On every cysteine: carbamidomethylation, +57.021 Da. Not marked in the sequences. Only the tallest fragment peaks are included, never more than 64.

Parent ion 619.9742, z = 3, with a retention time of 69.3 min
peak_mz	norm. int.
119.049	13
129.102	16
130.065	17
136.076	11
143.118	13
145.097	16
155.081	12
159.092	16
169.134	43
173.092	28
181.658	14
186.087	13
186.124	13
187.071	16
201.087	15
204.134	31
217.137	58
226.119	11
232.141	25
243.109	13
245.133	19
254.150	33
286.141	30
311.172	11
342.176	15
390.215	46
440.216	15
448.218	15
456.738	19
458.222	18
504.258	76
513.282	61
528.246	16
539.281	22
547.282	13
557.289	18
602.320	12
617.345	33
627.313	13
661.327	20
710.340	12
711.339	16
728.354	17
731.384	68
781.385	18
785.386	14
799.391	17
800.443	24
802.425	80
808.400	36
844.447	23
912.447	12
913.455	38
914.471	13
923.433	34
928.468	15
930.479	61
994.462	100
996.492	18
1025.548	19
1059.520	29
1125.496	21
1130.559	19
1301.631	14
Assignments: y_2 (204.134), y_3 (390.215), y_4 (504.258), y_5 (617.345), y_6 (731.384), y_7 (802.425), y_8 (930.479), y_9 (1059.520), y_10 (1130.559), y_12 (1301.631), b_2 (173.092), b_5 (458.222), b_6 (557.289), b_8 (728.354), b_9 (799.391), y_1-H2O (129.102), y_2-H2O (186.124), y_7-NH3 (785.386), y_8-NH3 (913.455), b_2-H2O (155.081), b_3-H2O (254.150), b_4-H2O (311.172), b_5-H2O (440.216), b_6-H2O (539.281), b_8-H2O (710.340), b_8-NH3 (711.339), b_9-H2O (781.385), a_2 (145.097), int NA (186.087), int GE (187.071), int AE (201.087), int GNA (243.109), int VGE (286.141), int NIN (342.176), immonium W (159.092)
Leading candidate: ATVGEVGNAEQANINWGK [confident]
Molecular formula: C79H124N24O28; Monoisotopic mass: 1856.9017 Da; Precursor mass error: -0.5 ppm; Taxon: Mycobacterium tuberculosis; Neutral mass: 1856.901 Da
Probably co-isolated: IMADFNVTDGR/2 at m/z 619.80, with y_2 (232.141), b_2 (245.133), y_4 (448.218), y_5 (547.282), y_6 (661.327), y_7 (808.400), y_9 (994.462), y_10 (1125.496)

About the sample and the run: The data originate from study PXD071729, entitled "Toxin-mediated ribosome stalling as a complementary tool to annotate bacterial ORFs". The sample was taken from Mycobacterium tuberculosis H37Rv. enzyme=trypsin. Acquisition instrument: Orbitrap Eclipse.